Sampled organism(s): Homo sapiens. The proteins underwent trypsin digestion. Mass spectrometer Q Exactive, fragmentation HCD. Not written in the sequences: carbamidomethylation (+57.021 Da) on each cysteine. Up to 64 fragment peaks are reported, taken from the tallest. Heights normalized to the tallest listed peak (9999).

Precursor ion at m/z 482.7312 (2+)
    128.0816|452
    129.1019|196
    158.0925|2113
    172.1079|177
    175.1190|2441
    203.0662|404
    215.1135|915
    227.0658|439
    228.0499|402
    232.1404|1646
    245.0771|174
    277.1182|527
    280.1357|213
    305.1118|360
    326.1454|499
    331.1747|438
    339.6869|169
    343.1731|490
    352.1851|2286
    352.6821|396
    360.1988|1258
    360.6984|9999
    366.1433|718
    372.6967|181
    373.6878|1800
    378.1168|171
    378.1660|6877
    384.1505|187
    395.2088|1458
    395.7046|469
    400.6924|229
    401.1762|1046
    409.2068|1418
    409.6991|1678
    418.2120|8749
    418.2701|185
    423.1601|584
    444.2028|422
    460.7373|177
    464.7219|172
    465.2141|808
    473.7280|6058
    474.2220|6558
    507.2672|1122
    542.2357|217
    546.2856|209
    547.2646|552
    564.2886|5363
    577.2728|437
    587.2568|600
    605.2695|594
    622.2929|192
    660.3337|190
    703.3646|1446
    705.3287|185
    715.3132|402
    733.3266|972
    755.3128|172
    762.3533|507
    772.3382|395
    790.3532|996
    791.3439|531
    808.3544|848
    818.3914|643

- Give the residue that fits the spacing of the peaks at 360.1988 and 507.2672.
  With a residue mass of 147.0684, phenylalanine (F) matches the gap of 147.0684.

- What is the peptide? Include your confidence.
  {"EDRGFQGR": "99%"}

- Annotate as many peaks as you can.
  360.6984: y6++, 418.2120: y7++, 474.2220: parent-NH3++, 473.7280: parent-H2O++, 564.2886: y5, 175.1190: y1, 352.1851: y6-NH3++, 158.0925: y1-NH3, 409.6991: y7-NH3++, 232.1404: y2, 703.3646: y6-NH3, 409.2068: y7-H2O++, 360.1988: y3, 507.2672: y4, 401.1762: b3, 790.3532: b7, 733.3266: b6, 215.1135: y2-NH3, 818.3914: y7-NH3, 587.2568: b5-H2O, 605.2695: b5, 547.2646: y5-NH3, 762.3533: a7, 343.1731: y3-NH3, 227.0658: b2-H2O, 577.2728: a5, 715.3132: b6-H2O, 772.3382: b7-H2O, 384.1505: b3-NH3, 705.3287: a6, 245.0771: b2

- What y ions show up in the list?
  y1, y2, y3, y4, y5, y6 and y7.